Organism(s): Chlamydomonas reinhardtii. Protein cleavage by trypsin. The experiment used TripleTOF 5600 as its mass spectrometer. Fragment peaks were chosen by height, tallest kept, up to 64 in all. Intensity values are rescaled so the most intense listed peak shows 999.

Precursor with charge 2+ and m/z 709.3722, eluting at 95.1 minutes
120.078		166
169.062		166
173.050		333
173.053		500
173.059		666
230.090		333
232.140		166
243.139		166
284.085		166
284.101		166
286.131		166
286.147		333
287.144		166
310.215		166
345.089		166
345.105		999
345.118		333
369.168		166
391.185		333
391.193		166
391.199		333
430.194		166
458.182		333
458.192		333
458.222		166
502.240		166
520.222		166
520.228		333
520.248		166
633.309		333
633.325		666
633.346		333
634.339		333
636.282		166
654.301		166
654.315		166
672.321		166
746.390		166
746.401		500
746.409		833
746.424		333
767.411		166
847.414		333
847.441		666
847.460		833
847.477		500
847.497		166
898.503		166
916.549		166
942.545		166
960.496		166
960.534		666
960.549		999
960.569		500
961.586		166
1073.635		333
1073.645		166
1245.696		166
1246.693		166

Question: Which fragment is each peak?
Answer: b1 (173.053), y2-H2O (286.147), b3 (345.105), y3 (391.193), a4 (430.194), b4 (458.192), y4 (520.228), y5 (633.325), b6-H2O (654.315), b6 (672.321), y6 (746.401), y7 (847.460), b8 (898.503), y8 (960.534), y9 (1073.635)

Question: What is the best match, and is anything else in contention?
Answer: (+43.01)-EGDILTLLESER (probable)

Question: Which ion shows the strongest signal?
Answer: The peak at m/z 345.105 is b3: the first 3 residues (EGD), charge 1+.

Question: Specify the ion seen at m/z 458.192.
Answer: The m/z 458.192 peak is b4, meaning the first 4 residues (EGDI), charge 1+.

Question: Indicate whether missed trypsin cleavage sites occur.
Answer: Missed sites: 0.

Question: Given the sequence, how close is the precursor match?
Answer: The theoretical value, m/z 709.3621, yields a relative error of +14.2 ppm.